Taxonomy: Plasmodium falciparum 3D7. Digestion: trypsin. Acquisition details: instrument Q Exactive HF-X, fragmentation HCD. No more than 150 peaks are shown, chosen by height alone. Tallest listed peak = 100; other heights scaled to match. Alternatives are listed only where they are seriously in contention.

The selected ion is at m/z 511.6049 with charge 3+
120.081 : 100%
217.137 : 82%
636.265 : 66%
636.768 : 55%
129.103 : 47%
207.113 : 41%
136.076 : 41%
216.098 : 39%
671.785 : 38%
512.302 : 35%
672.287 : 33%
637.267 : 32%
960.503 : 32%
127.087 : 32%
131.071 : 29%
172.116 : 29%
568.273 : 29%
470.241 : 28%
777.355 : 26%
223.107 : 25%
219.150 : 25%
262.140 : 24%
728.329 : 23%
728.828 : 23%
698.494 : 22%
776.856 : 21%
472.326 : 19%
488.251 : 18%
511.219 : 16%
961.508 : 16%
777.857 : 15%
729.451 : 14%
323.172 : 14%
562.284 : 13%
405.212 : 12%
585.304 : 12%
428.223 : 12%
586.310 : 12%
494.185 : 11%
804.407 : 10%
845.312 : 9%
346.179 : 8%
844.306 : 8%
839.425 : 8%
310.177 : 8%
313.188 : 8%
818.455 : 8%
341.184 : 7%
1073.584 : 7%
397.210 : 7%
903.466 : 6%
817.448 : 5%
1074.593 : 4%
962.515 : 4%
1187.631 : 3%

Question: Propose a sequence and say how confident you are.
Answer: MLTNIGVELKGDDK
Estimated probability: 0.99

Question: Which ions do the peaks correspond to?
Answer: 129.103 (y1-H2O), 217.137 (a2), 262.140 (y2), 346.179 (b3), 562.284 (y5), 585.304 (y11-H2O²⁺), 804.407 (y7), 903.466 (y8), 960.503 (y9), 961.508 (y9 M+1), 962.515 (y9 M+2), 1073.584 (y10), 1074.593 (y10 M+1), 1187.631 (y11)

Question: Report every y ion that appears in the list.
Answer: y2, y5, y7, y8, y9, y10 and y11.

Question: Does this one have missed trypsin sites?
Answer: The peptide has 1, after K10.

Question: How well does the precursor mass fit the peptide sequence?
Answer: That is an error of +0.8 ppm, since the calculated m/z is 511.6045.

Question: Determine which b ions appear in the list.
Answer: b3.